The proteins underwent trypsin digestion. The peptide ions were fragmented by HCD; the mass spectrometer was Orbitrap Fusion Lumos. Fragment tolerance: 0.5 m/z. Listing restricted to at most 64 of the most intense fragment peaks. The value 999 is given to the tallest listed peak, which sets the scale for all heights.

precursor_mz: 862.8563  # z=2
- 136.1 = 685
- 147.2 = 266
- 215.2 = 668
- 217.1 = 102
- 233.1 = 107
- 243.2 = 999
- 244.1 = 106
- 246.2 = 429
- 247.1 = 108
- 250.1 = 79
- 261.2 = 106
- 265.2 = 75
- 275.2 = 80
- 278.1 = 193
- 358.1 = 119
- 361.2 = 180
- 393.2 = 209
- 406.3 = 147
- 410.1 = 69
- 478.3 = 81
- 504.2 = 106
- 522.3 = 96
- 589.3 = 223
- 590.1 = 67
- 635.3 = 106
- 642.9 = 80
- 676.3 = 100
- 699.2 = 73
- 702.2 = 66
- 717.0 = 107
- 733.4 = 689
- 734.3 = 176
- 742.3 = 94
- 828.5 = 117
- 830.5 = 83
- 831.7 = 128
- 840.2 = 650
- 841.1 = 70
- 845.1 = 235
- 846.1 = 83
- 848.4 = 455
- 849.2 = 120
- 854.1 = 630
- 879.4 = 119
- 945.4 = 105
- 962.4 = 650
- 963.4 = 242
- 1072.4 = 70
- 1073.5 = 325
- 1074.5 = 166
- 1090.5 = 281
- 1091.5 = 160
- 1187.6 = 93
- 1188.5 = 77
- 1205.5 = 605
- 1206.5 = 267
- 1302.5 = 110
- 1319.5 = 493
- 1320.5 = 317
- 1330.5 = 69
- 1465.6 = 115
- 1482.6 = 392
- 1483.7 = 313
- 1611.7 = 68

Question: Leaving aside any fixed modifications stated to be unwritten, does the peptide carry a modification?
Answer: Yes, report N-ethylmaleimide on C11.

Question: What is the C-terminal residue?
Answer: It is lysine (K).

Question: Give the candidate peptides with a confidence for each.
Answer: IEYNDQNDGSC[Nethylmaleimide]DVK (confidence 0.99)

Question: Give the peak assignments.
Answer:
mz,ion
243.2,b2
733.4,y6
136.1,imm(Y)
215.2,a2
962.4,y8
854.1,precursor-H2O 2+
1205.5,y10
1319.5,y11
848.4,y7
246.2,y2
1482.6,y12
1073.5,y9-NH3
1320.5,y11 isotope
1483.7,y12 isotope
1090.5,y9
1206.5,y10 isotope
147.2,y1
963.4,y8 isotope
589.3,y4
361.2,y3
734.3,y6 isotope
1074.5,y9-NH3 isotope
1091.5,y9 isotope
406.3,b3
849.2,y7 isotope
1465.6,y12-NH3
1302.5,y11-NH3
635.3,b5
945.4,y8-NH3
676.3,y5
1187.6,y10-H2O
1072.4,y9-H2O
1611.7,y13
590.1,y4 isotope

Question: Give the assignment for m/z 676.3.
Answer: Assignment for m/z 676.3: y5, i.e. the last 5 residues (SCDVK), charge 1+.

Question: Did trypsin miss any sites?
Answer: None present.

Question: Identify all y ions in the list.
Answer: y1, y2, y3, y4, y5, y6, y7, y8, y9, y10, y11, y12 and y13.